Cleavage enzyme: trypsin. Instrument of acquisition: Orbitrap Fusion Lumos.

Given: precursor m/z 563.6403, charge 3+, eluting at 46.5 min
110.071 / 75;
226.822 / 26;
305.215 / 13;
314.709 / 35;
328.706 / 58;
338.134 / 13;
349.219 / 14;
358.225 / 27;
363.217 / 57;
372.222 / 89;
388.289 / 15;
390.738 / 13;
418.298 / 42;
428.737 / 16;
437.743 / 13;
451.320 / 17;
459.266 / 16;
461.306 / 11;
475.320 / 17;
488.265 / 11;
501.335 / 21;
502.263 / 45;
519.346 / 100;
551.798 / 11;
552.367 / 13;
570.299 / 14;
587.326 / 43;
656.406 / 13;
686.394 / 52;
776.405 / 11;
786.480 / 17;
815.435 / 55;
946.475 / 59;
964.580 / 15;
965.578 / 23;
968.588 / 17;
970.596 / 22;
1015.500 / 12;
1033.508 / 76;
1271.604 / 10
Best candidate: (tmtpro)-LTHSMEVQQVGR
Confidence in the match: firm, 99%
Elemental formula: C65[13C]7H122N20[15N]2O22S
Theoretical neutral mass: 1687.9000 Da
Share of listed intensity explained: 74%
Stretches of unproven order: Q9-R12
Fragment assignments: 459.266 [y4]; 587.326 [y5]; 686.394 [y6]; 815.435 [y7]; 946.475 [y8]; 1033.508 [y9]; 1271.604 [y11]; 418.298 [b1]; 519.346 [b2]; 656.406 [b3]; 328.706 [b3^2+]; 372.222 [b4^2+]; 437.743 [b5^2+]; 502.263 [b6^2+]; 551.798 [b7^2+]; 570.299 [y5-NH3]; 1015.500 [y9-H2O]; 501.335 [b2-H2O]; 363.217 [b4-H2O^2+]; 428.737 [b5-H2O^2+]; 110.071 [imm H]; 305.215 [cleaved tag]